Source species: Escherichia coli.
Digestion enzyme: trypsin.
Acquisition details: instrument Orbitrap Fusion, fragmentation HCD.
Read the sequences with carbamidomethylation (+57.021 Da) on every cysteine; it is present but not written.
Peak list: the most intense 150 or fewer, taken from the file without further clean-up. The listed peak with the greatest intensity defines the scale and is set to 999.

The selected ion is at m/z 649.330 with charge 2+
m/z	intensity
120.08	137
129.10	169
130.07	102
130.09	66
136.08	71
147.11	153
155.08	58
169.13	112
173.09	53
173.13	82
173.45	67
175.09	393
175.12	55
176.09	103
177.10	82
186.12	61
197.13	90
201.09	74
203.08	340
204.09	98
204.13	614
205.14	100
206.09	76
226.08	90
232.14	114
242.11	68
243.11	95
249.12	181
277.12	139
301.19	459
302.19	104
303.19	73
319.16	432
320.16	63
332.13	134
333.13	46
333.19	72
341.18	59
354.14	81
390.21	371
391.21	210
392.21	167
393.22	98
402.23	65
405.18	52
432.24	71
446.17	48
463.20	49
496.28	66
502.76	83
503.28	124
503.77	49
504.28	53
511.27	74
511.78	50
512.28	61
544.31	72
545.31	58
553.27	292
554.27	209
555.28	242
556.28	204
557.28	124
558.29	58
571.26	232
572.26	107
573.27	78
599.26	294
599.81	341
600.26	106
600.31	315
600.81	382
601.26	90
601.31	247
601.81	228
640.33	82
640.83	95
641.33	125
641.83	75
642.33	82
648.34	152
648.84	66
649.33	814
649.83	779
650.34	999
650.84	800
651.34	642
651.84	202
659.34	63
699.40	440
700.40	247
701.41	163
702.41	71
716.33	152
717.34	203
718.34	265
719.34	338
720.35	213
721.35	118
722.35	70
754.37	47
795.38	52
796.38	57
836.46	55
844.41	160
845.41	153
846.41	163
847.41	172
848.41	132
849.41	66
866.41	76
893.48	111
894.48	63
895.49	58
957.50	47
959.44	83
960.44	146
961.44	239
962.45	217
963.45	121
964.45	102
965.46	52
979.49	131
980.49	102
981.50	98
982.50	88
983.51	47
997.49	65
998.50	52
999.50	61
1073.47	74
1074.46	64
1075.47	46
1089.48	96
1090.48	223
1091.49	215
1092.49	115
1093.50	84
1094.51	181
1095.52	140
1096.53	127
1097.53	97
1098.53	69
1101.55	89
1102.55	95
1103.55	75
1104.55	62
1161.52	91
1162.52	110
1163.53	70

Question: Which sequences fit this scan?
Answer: {"FEQGHPVALN[+0.9840]GK": "almost certain"}

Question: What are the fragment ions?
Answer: {"120.08": "immonium F", "129.10": "y1-H2O", "130.09": "y1-NH3", "147.11": "y1", "186.12": "y2-H2O", "204.13": "y2", "205.14": "y2 13C", "249.12": "a2", "277.12": "b2", "319.16": "y3", "320.16": "y3 13C", "405.18": "b3", "432.24": "y4", "496.28": "internal PVALN[+0.9840]", "502.76": "y10-NH3²⁺", "503.28": "y5", "504.28": "y5 13C", "511.27": "y10²⁺", "511.78": "y10²⁺ 13C", "512.28": "y10²⁺ 13C2", "571.26": "a5", "572.26": "a5 13C", "573.27": "a5 13C2", "599.26": "b5", "600.26": "b5 13C", "640.33": "parent-H2O²⁺", "640.83": "parent-H2O²⁺ 13C", "641.33": "parent-H2O²⁺ 13C2", "641.83": "parent-H2O²⁺ 13C3", "699.40": "y7", "700.40": "y7 13C", "701.41": "y7 13C2", "702.41": "y7 13C3", "795.38": "b7", "836.46": "y8", "866.41": "b8", "893.48": "y9", "894.48": "y9 13C", "895.49": "y9 13C2", "979.49": "b9", "980.49": "b9 13C", "981.50": "b9 13C2", "982.50": "b9 13C3", "1094.51": "b10", "1095.52": "b10 13C", "1096.53": "b10 13C2", "1097.53": "b10 13C3"}

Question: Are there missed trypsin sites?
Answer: No, none.

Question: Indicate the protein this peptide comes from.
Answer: Argininosuccinate synthase (argG, Q8X9M0), residues 241 to 252.

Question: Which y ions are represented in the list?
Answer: y1, y2, y3, y4, y5, y7, y8, y9 and y10.